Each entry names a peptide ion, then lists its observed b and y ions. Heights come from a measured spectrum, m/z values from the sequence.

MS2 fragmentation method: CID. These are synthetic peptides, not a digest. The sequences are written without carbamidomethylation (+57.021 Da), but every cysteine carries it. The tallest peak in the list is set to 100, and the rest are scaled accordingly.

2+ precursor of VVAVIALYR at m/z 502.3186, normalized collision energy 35
175.119; 2% (y1)
199.144; 26% (b2)
261.655; 3% (y4^2+)
270.181; 19% (b3)
338.182; 27% (y2)
369.250; 31% (b4)
403.250; 3% (y7^2+)
451.266; 35% (y3)
452.784; 16% (y8^2+)
482.334; 36% (b5)
522.303; 48% (y4)
553.371; 20% (b6)
635.388; 68% (y5)
666.455; 23% (b7)
734.456; 20% (y6)
805.493; 100% (y7)
829.518; 5% (b8)
904.561; 2% (y8)

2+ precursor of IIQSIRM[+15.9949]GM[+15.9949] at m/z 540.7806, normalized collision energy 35
166.053; 6% (y1)
223.075; 3% (y2)
227.175; 21% (b2)
355.234; 26% (b3)
356.229; 4% (b6^2+)
370.110; 11% (y3)
427.697; 100% (y7^2+)
429.747; 3% (b7^2+)
442.266; 10% (b4)
458.258; 5% (b8^2+)
484.239; 21% (y8^2+)
526.211; 69% (y4)
555.350; 7% (b5)
639.295; 17% (y5)
711.451; 13% (b6)
726.327; 70% (y6)
854.386; 58% (y7)
858.487; 5% (b7)
915.508; 15% (b8)

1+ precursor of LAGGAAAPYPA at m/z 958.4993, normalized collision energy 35
350.171; 1% (y3)
441.246; 6% (b6)
447.224; 25% (y4)
512.283; 37% (b7)
518.261; 12% (y5)
589.298; 4% (y6)
609.336; 4% (b8)
660.335; 5% (y7)
717.357; 2% (y8)
772.399; 100% (b9)
774.378; 9% (y9)
869.452; 9% (b10)

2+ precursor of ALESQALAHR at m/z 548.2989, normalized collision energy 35
175.119; 14% (y1)
185.128; 17% (b2)
284.172; 2% (y5^2+)
312.178; 29% (y2)
314.171; 12% (b3)
348.201; 6% (y6^2+)
383.215; 74% (y3)
391.717; 22% (y7^2+)
401.203; 9% (b4)
456.238; 90% (y8^2+)
461.243; 5% (b9^2+)
496.299; 62% (y4)
512.780; 24% (y9^2+)
529.262; 48% (b5)
567.336; 100% (y5)
600.299; 15% (b6)
695.395; 42% (y6)
713.383; 18% (b7)
782.427; 66% (y7)
784.420; 6% (b8)
911.469; 38% (y8)
921.479; 23% (b9)

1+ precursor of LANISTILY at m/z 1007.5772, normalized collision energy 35
299.171; 2% (b3)
412.255; 7% (b4)
499.287; 2% (b5)
596.329; 1% (y5)
600.335; 11% (b6)
709.413; 1% (y6)
713.419; 74% (b7)
823.456; 1% (y7)
826.503; 100% (b8)

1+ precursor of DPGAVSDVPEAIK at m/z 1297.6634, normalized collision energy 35
527.246; 2% (b6)
557.329; 16% (y5)
656.398; 12% (y6)
741.341; 7% (b8)
771.425; 2% (y7)
858.457; 3% (y8)
957.525; 1% (y9)
1028.562; 2% (y10)
1038.474; 3% (b11)
1085.584; 23% (y11)
1151.558; 6% (b12)
1182.636; 100% (y12)

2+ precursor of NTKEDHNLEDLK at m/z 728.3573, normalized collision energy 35
260.197; 54% (y2)
344.193; 4% (b3)
375.224; 25% (y3)
473.235; 12% (b4)
504.266; 12% (y4)
541.249; 8% (b9^2+)
588.262; 42% (b5)
598.763; 25% (b10^2+)
617.350; 17% (y5)
620.812; 83% (y10^2+)
655.305; 33% (b11^2+)
671.336; 38% (y11^2+)
839.364; 8% (b7)
868.452; 71% (y7)
952.448; 17% (b8)
983.479; 46% (y8)
1081.491; 21% (b9)
1112.522; 54% (y9)
1196.518; 100% (b10)
1240.617; 12% (y10)
1309.602; 25% (b11)

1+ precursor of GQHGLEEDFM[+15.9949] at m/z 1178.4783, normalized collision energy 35
380.168; 1% (b4)
493.252; 7% (b5)
557.191; 1% (y4)
622.294; 15% (b6)
751.337; 23% (b7)
799.318; 2% (y6)
856.339; 9% (y7)
866.364; 48% (b8)
993.398; 47% (y8)
1013.432; 100% (b9)

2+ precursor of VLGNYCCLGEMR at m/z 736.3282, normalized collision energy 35
213.160; 2% (b2)
270.181; 2% (b3)
306.159; 24% (y2)
384.224; 6% (b4)
435.202; 13% (y3)
463.188; 2% (y7^2+)
492.223; 59% (y4)
544.720; 17% (y8^2+)
547.287; 14% (b5)
601.741; 6% (y9^2+)
605.308; 23% (y5)
630.252; 73% (y10^2+)
686.794; 37% (y11^2+)
707.318; 7% (b6)
765.338; 46% (y6)
867.349; 3% (b7)
925.369; 100% (y7)
980.433; 12% (b8)
1037.454; 4% (b9)
1088.432; 45% (y8)
1166.497; 13% (b10)
1202.475; 11% (y9)
1259.497; 71% (y10)
1297.537; 6% (b11)

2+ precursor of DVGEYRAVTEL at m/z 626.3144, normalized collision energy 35
215.103; 5% (b2)
261.145; 5% (y2)
272.124; 2% (b3)
362.192; 36% (y3)
401.167; 10% (b4)
445.722; 3% (b8^2+)
461.261; 3% (y4)
490.756; 1% (y8^2+)
496.246; 6% (b9^2+)
519.267; 12% (y9^2+)
532.298; 12% (y5)
560.767; 73% (b10^2+)
564.230; 5% (b5)
568.801; 5% (y10^2+)
688.399; 7% (y6)
720.331; 9% (b6)
791.368; 7% (b7)
851.462; 24% (y7)
890.437; 100% (b8)
980.505; 1% (y8)
991.484; 32% (b9)
1037.526; 30% (y9)
1120.527; 11% (b10)

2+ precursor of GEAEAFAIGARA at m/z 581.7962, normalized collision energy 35
187.071; 2% (b2)
246.156; 7% (y2)
258.108; 3% (b3)
317.193; 8% (y3)
374.215; 47% (y4)
387.151; 4% (b4)
458.188; 9% (b5)
487.299; 21% (y5)
488.764; 8% (y10^2+)
537.272; 100% (b11^2+)
553.285; 2% (y11^2+)
558.336; 20% (y6)
605.257; 10% (b6)
676.294; 15% (b7)
705.404; 23% (y7)
776.441; 11% (y8)
789.378; 36% (b8)
846.399; 9% (b9)
905.484; 4% (y9)
917.436; 10% (b10)
976.521; 4% (y10)